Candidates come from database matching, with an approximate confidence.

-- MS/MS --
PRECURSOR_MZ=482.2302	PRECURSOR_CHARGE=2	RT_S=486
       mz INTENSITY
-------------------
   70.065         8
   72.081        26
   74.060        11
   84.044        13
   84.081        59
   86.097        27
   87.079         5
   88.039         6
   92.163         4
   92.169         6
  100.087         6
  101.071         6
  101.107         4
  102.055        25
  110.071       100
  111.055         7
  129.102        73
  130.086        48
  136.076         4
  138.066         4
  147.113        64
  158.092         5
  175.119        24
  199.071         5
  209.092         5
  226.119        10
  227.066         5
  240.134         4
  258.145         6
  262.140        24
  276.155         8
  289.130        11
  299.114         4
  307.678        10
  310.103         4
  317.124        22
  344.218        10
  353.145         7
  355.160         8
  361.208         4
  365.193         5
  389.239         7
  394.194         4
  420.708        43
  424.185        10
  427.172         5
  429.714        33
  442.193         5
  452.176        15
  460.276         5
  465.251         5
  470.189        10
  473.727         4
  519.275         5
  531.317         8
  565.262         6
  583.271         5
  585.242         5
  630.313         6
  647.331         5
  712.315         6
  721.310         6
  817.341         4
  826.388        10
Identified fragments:
* 72.081 = imm V
* 74.060 = imm T
* 84.044 = imm Q-NH3
* 84.081 = imm K-NH3
* 88.039 = imm D
* 101.071 = imm Q
* 101.107 = imm K
* 110.071 = imm H
* 129.102 = y1-H2O
* 130.086 = y1-NH3
* 136.076 = imm Y
* 147.113 = y1
* 240.134 = int(GTV-H2O)
* 258.145 = int(GTV)
* 262.140 = y2
* 289.130 = a2
* 299.114 = b2-H2O
* 317.124 = b2
* 361.208 = y3
* 427.172 = b3-H2O
* 519.275 = y5
* 585.242 = b5-H2O
* 630.313 = y6-NH3
* 647.331 = y6
* 817.341 = b7
Proposed peptide: H[Oxidation]YQGTVDK
Confidence in the match: 45%
Close rivals: none of these (55%)

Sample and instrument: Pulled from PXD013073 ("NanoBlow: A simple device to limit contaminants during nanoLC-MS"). The sample is from Mus musculus. Recorded for this sample: material: brain tryptic digest; dose: 500 ng peptide injected. Proteolysis was carried out with trypsin. Fragmentation by HCD; spectra measured on Q Exactive.